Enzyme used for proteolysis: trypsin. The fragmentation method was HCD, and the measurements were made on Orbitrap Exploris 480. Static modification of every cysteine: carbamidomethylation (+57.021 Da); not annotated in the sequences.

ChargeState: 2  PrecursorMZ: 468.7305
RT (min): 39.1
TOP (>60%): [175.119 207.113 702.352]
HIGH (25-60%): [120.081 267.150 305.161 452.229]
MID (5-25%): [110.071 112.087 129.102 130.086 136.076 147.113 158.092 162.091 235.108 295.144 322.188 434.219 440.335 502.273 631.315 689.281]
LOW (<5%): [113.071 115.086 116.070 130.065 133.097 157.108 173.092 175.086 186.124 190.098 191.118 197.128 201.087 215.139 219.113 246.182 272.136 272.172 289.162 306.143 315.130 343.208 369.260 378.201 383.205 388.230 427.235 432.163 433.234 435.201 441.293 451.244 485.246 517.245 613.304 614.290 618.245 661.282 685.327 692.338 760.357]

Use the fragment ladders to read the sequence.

Precursor m/z 468.7305 at 2+ works out to 935.446 Da neutral mass.

y ladder, starting at 19.018 for water plus a proton, read from the C-terminus:
y1 175.119: +156.101 = R
y2 289.162: +114.043 = N
y3 388.230: +99.068 = V
y4 502.273: +114.043 = N
y5 631.315: +129.042 = E
y6 702.352: +71.037 = A
Last y -> MH+ (whole peptide): 234.10 = maybe A + Y, or F + S, or H + P; order not shown

b series (read from the N-terminus; start 1.007, a proton):
b2 235.108: +234.101 = maybe A + Y, or F + S, or H + P; order not shown
b3 306.143: +71.035 = A

Result: [234.101 Da]AENVNR, incomplete where a mass is shown.

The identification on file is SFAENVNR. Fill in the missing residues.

234.101 Da is SF, whose residues add up to 234.100.
The peptide's calculated mass is 935.446 Da.

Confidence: confident
Annotation:
m/z 112.087: immonium R-NH3
m/z 120.081: immonium F
m/z 157.108: y1-H2O
m/z 158.092: y1-NH3
m/z 173.092: int. AE-CO
m/z 175.119: y1
m/z 191.118: int. FA-CO
m/z 201.087: int. AE
m/z 207.113: a2
m/z 219.113: int. FA
m/z 235.108: b2
m/z 272.136: y2-NH3
m/z 289.162: y2
m/z 306.143: b3
m/z 315.130: int. AEN
m/z 388.230: y3
m/z 485.246: y4-NH3
m/z 502.273: y4
m/z 613.304: y5-H2O
m/z 614.290: y5-NH3
m/z 631.315: y5
m/z 685.327: y6-NH3
m/z 702.352: y6